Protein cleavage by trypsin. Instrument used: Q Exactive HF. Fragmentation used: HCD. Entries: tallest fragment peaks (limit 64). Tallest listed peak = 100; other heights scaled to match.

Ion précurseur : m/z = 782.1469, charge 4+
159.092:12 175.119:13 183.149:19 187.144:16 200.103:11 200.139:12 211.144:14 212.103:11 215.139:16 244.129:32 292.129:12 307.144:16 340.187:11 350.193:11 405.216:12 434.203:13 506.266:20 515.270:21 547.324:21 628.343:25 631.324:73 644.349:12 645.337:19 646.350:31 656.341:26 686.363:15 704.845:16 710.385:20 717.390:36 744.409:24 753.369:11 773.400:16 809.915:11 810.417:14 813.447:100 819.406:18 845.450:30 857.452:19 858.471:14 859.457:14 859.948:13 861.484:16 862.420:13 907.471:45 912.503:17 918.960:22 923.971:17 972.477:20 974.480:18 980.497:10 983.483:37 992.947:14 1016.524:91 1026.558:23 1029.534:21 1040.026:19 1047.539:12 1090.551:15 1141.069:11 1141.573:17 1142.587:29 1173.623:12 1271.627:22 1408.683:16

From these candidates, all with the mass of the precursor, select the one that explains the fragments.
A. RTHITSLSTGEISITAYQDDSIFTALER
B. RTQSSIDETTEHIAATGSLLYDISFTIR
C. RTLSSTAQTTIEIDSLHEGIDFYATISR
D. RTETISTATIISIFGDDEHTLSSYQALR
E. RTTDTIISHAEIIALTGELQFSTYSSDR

C

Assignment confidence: high, 90%
Peak annotations:
y1	175.119
b7-H2O^2+	350.193
b10-H2O^2+	515.270
y5	547.324
b6-H2O	628.343
b12^2+	645.337
b6	646.350
y12^2+	704.845
y6	710.385
b7	717.390
b8	845.450
y7	857.452
b16^2+	859.457
y15^2+	862.420
y16^2+	918.960
y8	972.477
y17-H2O^2+	974.480
y17^2+	983.483
b10-H2O	1029.534
y18^2+	1040.026
b10	1047.539
y19^2+	1090.551
y20^2+	1141.069
y20^2+ isotope	1141.573
y10	1142.587
y11	1271.627
y12	1408.683